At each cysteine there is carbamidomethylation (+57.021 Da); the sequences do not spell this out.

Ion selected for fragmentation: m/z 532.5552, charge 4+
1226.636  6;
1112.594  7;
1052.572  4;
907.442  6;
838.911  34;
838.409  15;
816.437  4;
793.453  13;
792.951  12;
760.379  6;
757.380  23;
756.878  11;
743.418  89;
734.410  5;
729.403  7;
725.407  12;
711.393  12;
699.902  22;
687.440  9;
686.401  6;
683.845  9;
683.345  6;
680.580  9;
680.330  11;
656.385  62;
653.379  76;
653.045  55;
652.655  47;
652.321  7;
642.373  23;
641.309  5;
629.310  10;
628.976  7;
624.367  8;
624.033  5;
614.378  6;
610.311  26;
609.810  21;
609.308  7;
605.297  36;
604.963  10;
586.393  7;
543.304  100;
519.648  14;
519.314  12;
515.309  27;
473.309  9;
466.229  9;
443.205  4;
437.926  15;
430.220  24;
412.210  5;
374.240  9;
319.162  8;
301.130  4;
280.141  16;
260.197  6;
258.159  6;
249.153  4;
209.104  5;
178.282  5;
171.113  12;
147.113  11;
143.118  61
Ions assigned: 147.113 (y_1); 260.197 (y_2); 374.240 (y_3); 412.210 (b_3-H2O); 430.220 (b_3); 437.926 (y_11+++); 473.309 (y_4); 515.309 (a_4); 543.304 (b_4); 586.393 (y_5); 614.378 (a_5); 624.367 (b_5-H2O); 642.373 (b_5); 656.385 (y_11++); 687.440 (y_6); 699.902 (y_12++); 711.393 (b_6-H2O); 729.403 (b_6); 734.410 (y_13-H2O++); 743.418 (y_13++); 792.951 (y_14++); 793.453 (y_14++ iso1); 816.437 (b_7)
Peptide: RWSIVSSPEREITLVNLK (0.99)
Modified residues: none
Precursor mass error: +3.2 ppm
Matched intensity: 43%
Backbone bonds with an ion: 11 of 17
Order taken from the database: R1-S3, P8-I12
Looks chimeric with: GLAAHYFFPRQPCIFGDK, 4+, precursor 531.77. Ions: 171.113 (b_2); 319.162 (y_3); 466.229 (y_4); 760.379 (b_7); 907.442 (b_8)

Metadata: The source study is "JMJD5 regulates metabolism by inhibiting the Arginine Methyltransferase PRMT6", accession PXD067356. Organisms in this study: Homo sapiens and Mus musculus. The sample: genotype: JMJD5 wild type. Digestion of the proteins employed trypsin. Instrument and fragmentation method: Orbitrap Fusion Lumos, HCD.